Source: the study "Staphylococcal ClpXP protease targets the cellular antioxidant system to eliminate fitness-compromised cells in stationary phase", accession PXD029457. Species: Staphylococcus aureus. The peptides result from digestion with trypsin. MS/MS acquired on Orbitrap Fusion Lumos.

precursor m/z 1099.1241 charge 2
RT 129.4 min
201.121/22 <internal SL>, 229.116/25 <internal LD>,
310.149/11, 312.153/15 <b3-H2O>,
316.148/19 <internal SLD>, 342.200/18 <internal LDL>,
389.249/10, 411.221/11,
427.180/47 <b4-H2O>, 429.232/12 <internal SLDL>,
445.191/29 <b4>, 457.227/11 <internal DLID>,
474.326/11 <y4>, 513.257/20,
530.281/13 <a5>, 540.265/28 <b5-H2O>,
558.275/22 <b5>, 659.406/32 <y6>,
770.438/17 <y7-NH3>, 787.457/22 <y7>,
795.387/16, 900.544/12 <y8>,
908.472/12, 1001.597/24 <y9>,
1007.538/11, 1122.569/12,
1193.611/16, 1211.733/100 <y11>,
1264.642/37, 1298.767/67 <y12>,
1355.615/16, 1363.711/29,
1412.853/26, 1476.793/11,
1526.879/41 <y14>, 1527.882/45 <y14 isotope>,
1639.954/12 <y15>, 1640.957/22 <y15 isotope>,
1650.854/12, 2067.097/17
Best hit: ESLDLIDLSPITIQGQLTIK
Confidence: almost certain
Modifications: none | Molecular formula: C98H169N23O33 | Monoisotopic mass: 2196.2253 Da | Precursor mass error: +3.8 ppm | Intensity explained: 71% | Backbone bonds with an ion: 10 of 19 | Observed mass: 2196.234 Da | Order taken from the database: E1-D4, D7-L8, P10-I11, G15-Q16, L17-K20